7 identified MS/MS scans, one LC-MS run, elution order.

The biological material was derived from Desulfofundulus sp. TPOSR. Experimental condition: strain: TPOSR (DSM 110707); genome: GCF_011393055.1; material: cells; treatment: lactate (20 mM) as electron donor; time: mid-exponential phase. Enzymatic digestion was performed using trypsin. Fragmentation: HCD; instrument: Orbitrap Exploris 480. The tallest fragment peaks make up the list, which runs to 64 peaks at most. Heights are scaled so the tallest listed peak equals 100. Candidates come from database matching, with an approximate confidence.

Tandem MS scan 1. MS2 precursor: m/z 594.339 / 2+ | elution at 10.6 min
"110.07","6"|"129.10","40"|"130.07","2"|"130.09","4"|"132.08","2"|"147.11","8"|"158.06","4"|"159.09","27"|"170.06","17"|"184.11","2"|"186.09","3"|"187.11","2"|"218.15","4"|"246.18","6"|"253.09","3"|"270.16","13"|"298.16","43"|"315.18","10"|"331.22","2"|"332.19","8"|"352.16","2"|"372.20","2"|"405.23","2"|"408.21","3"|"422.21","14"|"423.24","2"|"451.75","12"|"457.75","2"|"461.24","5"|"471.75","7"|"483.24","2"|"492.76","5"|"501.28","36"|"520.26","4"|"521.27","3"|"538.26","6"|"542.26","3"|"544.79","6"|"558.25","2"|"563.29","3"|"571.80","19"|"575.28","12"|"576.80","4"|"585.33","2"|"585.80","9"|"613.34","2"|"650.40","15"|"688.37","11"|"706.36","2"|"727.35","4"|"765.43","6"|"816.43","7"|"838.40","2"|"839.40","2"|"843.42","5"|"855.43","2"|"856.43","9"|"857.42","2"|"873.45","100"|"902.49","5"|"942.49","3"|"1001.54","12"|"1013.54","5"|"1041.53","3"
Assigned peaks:
147.11 y1
246.18 y2
650.40 y6
765.43 y7
902.49 y8
451.75 y8^2+
1001.54 y9
501.28 y9^2+
544.79 y10^2+
187.11 b2
423.24 b4
538.26 b5
706.36 b7
843.42 b8
422.21 b8^2+
942.49 b9
471.75 b9^2+
521.27 b10^2+
129.10 y1-18
130.09 y1-17
492.76 y9-17^2+
405.23 b4-18
520.26 b5-18
585.33 parent-18^2+
352.16 int(VHD)
110.07 imm. H
Interpretation: VSVHDPAHVVK
Match confidence: probable
Other possibilities: nothing close
Calculated monoisotopic mass: 1186.6459 Da; Precursor neutral mass: 1186.663 Da
Looks chimeric with: WKGQINENAK, charge 2, m/z 594.31; its peaks: y2 218.15, b2 315.18, y3 332.19, b3 372.20, y4 461.24, y5 575.28, b5 613.34, y6 688.37, y7 816.43, y8 873.45

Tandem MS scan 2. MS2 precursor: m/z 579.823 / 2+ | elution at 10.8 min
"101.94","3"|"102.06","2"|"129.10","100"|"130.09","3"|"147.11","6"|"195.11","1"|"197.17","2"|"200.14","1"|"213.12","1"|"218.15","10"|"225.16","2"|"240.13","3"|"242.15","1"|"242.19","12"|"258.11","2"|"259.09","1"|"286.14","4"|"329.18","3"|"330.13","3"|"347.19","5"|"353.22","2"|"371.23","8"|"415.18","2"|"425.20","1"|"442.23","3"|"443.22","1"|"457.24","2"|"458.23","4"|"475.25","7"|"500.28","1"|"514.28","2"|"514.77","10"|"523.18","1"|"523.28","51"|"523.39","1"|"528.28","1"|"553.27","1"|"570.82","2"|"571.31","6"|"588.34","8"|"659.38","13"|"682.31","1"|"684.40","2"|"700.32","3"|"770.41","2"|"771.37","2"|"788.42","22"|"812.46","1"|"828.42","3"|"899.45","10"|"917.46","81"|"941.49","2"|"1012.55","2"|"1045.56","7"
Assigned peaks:
147.11 y1
218.15 y2
347.19 y3
475.25 y4
588.34 y5
659.38 y6
788.42 y7
917.46 y8
1045.56 y9
523.28 y9^2+
242.19 b2
371.23 b3
500.28 b4
571.31 b5
684.40 b6
812.46 b7
941.49 b8
129.10 y1-18
130.09 y1-17
200.14 y2-18
329.18 y3-18
457.24 y4-18
458.23 y4-17
770.41 y7-18
899.45 y8-18
514.28 y9-18^2+
514.77 y9-17^2+
225.16 b2-17
353.22 b3-18
570.82 parent-18^2+
258.11 int(QE)
259.09 int(EE)
330.13 int(EEA)
442.23 int(EALQ)
443.22 int(EEAL)
102.06 imm. E
Interpretation: IKEEALQEAK
Match confidence: secure
Other possibilities: nothing close
Calculated monoisotopic mass: 1157.6292 Da; Precursor neutral mass: 1157.631 Da

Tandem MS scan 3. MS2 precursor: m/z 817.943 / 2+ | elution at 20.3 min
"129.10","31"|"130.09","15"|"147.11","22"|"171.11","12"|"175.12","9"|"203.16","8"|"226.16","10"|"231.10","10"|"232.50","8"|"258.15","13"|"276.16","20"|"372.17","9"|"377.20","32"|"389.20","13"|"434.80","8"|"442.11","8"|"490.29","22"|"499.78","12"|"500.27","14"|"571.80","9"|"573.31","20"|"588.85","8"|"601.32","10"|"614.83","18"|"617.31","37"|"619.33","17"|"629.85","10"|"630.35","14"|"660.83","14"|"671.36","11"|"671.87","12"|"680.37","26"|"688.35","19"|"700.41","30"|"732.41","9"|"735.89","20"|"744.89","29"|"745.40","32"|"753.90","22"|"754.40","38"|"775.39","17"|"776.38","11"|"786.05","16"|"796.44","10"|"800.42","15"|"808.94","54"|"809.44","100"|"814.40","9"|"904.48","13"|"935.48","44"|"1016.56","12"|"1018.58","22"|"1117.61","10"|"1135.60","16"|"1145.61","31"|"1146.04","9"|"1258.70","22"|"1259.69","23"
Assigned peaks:
147.11 y1
276.16 y2
377.20 y3
490.29 y4
619.33 y5
732.41 y6
1018.58 y9
389.20 b3
617.31 b5
688.35 b6
775.39 b7
1016.56 b9
1145.61 b10
573.31 b10^2+
1258.70 b11
629.85 b11^2+
680.37 b12^2+
744.89 b13^2+
129.10 y1-18
130.09 y1-17
258.15 y2-18
601.32 y5-18
372.17 b3-17
499.78 b9-18^2+
500.27 b9-17^2+
671.36 b12-18^2+
735.89 b13-18^2+
1117.61 a10
808.94 parent-18^2+
809.44 parent-17^2+
231.10 int(TE)
630.35 b11^2+ 13C
745.40 b13^2+ 13C
1259.69 b11 13C
Interpretation: MTRIDASKLELTEK
Match confidence: secure
Other possibilities: nothing close
Calculated monoisotopic mass: 1633.8709 Da; Precursor neutral mass: 1633.871 Da

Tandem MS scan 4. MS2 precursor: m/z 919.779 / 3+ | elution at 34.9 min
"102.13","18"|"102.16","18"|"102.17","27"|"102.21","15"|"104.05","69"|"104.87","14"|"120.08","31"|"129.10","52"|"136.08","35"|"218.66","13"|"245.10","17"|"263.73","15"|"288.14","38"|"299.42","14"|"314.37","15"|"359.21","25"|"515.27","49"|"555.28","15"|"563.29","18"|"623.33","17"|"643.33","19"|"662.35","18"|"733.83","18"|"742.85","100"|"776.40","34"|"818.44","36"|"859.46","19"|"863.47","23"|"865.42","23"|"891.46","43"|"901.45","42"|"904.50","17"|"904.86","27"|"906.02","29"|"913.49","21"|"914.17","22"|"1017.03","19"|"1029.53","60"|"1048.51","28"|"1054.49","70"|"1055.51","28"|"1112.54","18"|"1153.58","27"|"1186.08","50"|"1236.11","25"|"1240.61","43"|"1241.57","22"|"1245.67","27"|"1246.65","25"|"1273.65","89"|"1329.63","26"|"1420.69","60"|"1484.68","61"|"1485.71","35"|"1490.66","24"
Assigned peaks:
563.29 y5
662.35 y6
776.40 y7
1054.49 y9
1153.58 y10
1240.61 y11
1484.68 y13
742.85 y13^2+
1048.51 y18^2+
1112.54 y19^2+
1186.08 y20^2+
1329.63 y23^2+
288.14 b3
818.44 b7
1029.53 b9
515.27 b9^2+
1273.65 b11
1420.69 y13-64
733.83 y13-18^2+
555.28 b10-17^2+
129.10 a2
104.05 imm. M
120.08 imm. F
136.08 imm. Y
Interpretation: VGMVFQRPNPFPM(+15.99)SVYDNVAYGPR
Match confidence: probable
Other possibilities: nothing close
Calculated monoisotopic mass: 2756.3203 Da; Precursor neutral mass: 2756.315 Da

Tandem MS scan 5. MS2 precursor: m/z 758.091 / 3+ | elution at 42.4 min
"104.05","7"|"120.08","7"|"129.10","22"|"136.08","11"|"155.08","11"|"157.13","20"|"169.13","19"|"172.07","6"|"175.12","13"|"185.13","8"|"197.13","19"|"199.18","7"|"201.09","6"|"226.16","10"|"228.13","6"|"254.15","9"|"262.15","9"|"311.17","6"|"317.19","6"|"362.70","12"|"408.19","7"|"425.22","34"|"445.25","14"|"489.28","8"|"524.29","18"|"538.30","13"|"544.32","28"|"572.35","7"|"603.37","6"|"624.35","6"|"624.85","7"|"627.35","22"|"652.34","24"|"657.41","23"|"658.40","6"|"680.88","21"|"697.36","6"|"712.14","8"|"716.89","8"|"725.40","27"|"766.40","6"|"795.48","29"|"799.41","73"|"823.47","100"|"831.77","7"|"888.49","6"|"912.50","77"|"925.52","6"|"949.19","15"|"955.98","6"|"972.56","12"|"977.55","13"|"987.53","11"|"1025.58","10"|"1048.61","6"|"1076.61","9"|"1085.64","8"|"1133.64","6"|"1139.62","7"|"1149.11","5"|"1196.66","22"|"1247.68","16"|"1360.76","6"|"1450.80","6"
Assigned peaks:
175.12 y1
262.15 y2
425.22 y3
524.29 y4
652.34 y5
799.41 y6
912.50 y7
1025.58 y8
1139.62 y9
1196.66 y10
725.40 y13^2+
627.35 b5
362.70 b6^2+
823.47 b7
977.55 b9
489.28 b9^2+
1076.61 b10
1133.64 b11
1247.68 b12
624.35 b12^2+
1360.76 b13
680.88 b13^2+
408.19 y3-17
716.89 y13-17^2+
795.48 a7
1048.61 a10
155.08 int(PG)
169.13 int(PV-28)
172.07 int(GN)
197.13 int(PV)
228.13 int(NI)
254.15 int(VPG)
311.17 int(PGVG)
538.30 int(PGVGNI)
120.08 imm. F
136.08 imm. Y
624.85 b12^2+ 13C
Interpretation: LDRLEPVPGVGNIIFQVYSR
Match confidence: secure
Other possibilities: nothing close
Calculated monoisotopic mass: 2271.2376 Da; Precursor neutral mass: 2271.251 Da

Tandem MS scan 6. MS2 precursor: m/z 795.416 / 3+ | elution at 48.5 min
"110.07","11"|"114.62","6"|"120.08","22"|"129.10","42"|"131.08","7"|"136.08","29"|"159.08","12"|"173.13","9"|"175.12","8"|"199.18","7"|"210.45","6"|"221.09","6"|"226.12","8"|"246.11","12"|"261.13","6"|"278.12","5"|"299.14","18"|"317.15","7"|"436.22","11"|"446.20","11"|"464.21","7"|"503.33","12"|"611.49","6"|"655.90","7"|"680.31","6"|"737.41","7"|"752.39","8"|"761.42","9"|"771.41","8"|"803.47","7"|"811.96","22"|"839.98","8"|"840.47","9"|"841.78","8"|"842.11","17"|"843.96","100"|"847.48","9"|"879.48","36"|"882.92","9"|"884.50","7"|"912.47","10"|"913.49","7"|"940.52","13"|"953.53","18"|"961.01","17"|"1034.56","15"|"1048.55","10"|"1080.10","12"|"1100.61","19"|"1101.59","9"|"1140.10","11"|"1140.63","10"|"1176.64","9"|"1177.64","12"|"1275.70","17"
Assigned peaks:
503.33 y4
1176.64 y10
1275.70 y11
843.96 y16^2+
879.48 y17^2+
961.01 y18^2+
1034.56 y19^2+
159.08 b2
246.11 b3
317.15 b4
464.21 b5
129.10 y1-18
884.50 y8-17
811.96 y16-64^2+
847.48 y17-64^2+
299.14 b4-18
446.20 b5-18
680.31 b7-18
131.08 a2
436.22 a5
226.12 int(APG)
120.08 imm. F
136.08 imm. Y
1177.64 y10 13C
Interpretation: TGSAFYAPGASVVQM(+15.99)VEAVLKDK
Match confidence: probable
Other possibilities: nothing close
Calculated monoisotopic mass: 2383.2093 Da; Precursor neutral mass: 2383.226 Da

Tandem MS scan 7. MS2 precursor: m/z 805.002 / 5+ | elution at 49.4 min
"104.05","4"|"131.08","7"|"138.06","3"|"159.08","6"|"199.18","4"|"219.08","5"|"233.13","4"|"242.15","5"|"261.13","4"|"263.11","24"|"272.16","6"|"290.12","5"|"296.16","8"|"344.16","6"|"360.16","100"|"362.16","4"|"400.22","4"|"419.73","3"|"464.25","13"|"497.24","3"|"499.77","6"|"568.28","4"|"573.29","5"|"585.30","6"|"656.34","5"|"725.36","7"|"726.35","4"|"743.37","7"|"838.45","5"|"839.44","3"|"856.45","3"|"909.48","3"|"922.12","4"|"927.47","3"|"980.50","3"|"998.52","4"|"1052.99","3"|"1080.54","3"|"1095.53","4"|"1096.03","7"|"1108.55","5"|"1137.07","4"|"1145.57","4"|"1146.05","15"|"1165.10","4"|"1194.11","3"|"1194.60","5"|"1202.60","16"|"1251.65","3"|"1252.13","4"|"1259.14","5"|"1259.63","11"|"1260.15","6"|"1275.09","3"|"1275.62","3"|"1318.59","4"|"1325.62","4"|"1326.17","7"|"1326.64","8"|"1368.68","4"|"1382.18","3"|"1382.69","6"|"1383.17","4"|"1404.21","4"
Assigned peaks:
263.11 y2
360.16 y3
1052.99 y20^2+
1275.09 y24^2+
1325.62 y25^2+
1382.18 y26^2+
159.08 b2
272.16 b3
400.22 b4
585.30 b6
656.34 b7
743.37 b8
856.45 b9
998.52 b11
1145.57 b12
296.16 y3-64
497.24 b5-17
568.28 b6-17
725.36 b8-18
726.35 b8-17
838.45 b9-18
839.44 b9-17
909.48 b10-18
131.08 a2
219.08 int(AM(+15.99))
233.13 int(M(+15.99)I-28)
242.15 int(LQ)
261.13 int(M(+15.99)I)
290.12 int(AAM(+15.99))
104.05 imm. M
1382.69 y26^2+ 13C
Interpretation: SALQNAASIAAM(+15.99)ILTTETLVAEKPEKEKDTGMGGGMPPM(+15.99)
Match confidence: probable
Other possibilities: nothing close
Calculated monoisotopic mass: 4019.9564 Da; Precursor neutral mass: 4019.974 Da